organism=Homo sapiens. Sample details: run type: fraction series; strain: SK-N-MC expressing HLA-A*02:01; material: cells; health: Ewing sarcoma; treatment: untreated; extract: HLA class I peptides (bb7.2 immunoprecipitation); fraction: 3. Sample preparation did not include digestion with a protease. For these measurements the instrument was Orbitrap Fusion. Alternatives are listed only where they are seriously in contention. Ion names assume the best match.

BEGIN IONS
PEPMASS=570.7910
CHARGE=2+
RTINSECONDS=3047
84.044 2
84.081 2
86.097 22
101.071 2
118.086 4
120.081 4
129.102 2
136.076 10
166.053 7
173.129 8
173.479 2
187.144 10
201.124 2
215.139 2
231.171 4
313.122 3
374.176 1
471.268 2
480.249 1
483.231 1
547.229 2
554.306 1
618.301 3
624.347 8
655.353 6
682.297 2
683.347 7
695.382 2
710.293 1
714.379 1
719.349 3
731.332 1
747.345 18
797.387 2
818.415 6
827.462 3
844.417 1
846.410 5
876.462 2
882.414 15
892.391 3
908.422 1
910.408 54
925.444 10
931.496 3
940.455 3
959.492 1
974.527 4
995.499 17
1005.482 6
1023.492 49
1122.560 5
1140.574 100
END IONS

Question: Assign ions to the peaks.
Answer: y1+ (118.086), y2+ (231.171), y7+ (940.455), b2+ (201.124), b4+ (471.268), b5+ (618.301), b6+ (747.345), b6++ (374.176), b7+ (910.408), b8+ (1023.492), y7-CH4SO+ (876.462), b5-CH4SO+ (554.306), b6-CH4SO+ (683.347), b7-CH4SO+ (846.410), b7-H2O+ (892.391), b8-CH4SO+ (959.492), b8-H2O+ (1005.482), a2+ (173.129), a6+ (719.349), a7+ (882.414), a8+ (995.499), parent+ (1140.574), NRM(ox)E internal (547.229), Imm-E-H2O (84.044), Imm-L/I (86.097), Imm-Y (136.076)

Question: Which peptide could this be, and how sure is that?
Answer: SLNRM(ox)EYIV
Certainty: 99%